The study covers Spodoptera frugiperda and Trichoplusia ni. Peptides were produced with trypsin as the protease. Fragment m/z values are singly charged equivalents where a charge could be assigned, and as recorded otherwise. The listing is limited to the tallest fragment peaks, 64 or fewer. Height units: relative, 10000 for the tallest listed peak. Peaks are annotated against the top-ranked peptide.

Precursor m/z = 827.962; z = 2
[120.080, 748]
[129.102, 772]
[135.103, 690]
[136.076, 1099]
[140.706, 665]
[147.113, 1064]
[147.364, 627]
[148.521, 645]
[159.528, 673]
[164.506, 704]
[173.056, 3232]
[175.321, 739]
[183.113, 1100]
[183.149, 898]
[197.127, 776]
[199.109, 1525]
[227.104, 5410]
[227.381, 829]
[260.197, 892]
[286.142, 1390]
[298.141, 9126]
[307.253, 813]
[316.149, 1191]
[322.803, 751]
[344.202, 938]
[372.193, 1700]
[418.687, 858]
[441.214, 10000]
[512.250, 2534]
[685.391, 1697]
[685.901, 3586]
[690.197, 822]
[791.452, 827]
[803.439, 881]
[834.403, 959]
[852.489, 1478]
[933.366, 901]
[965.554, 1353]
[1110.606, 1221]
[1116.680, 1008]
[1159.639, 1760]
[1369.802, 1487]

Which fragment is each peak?
* 129.102 = y1-H2O
* 136.076 = imm Y
* 147.113 = y1
* 173.056 = b1
* 260.197 = y2
* 286.142 = b2
* 685.391 = y13++
* 803.439 = b7
* 852.489 = y8
* 965.554 = y9
* 1159.639 = y11
* 1369.802 = y13

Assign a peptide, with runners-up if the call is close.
{"[+43.0058]-ELPLGHIATSYGLLK": "high"}

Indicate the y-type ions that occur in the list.
y1, y2, y8, y9, y11 and y13.